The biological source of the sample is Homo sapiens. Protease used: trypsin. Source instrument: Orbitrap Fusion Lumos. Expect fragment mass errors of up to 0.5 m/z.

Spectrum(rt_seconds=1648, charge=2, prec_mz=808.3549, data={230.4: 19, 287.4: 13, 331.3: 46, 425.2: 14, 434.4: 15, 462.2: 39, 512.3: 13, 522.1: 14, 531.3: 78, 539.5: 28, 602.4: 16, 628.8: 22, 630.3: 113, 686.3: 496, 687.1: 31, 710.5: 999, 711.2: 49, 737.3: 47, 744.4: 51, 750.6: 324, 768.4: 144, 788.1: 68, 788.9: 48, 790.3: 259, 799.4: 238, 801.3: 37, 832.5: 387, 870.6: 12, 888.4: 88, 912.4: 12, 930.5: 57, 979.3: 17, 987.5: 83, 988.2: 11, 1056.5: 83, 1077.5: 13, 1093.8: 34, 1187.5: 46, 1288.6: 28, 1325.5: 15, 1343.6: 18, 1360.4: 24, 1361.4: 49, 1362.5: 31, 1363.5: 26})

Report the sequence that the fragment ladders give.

Precursor (2+) at m/z 808.3549: neutral mass 1614.695 Da.

y series (read from the C-terminus; start 19.018, water plus a proton):
y(n) 425.2: +406.2 = a gap, left open
y(n) 539.5: +114.3 = N
y(n) 686.3: +146.8 = F
y(n) 801.3: +115.0 = D
y(n) 888.4: +87.1 = S
y(n) 987.5: +99.1 = V
Last y -> MH+ (whole peptide): 628.2 = a gap, left open

b series, N-terminal end first, starting from the mass of a proton (1.007):
b1 331.3: +330.3 = T with the terminal +229.16
b2 462.2: +130.9 = M
b(n) 930.5: +468.3 = a gap, left open
b(n) 1077.5: +147.0 = F

From b 462.2, y 987.5 and the neutral mass: 167.0 = a gap, left open

From these steps alone: [TMT6plex]-TM(167.0 Da)VSDFN(406.2 Da).

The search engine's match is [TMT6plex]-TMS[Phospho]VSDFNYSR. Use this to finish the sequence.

167.0 = S[Phospho] (calculated 166.998)
406.2 = YSR (calculated 406.196)
Whole peptide: calculated 1614.695 Da, measured 1614.695.

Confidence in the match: almost certain, 99%
Explained peaks: b1 331.3, y3 425.2, b2 462.2, b3-H3PO4 531.3, y4 539.5, b4-H3PO4 630.3, y5 686.3, b4-H2O 710.5, precursor-H2O 2+ 799.4, y6 801.3, b6-H3PO4 832.5, y7 888.4, b6-H2O 912.4, b6 930.5, y8 987.5, y9-H3PO4 1056.5, b7 1077.5, y10-H3PO4 1187.5, b10-H3PO4 1343.6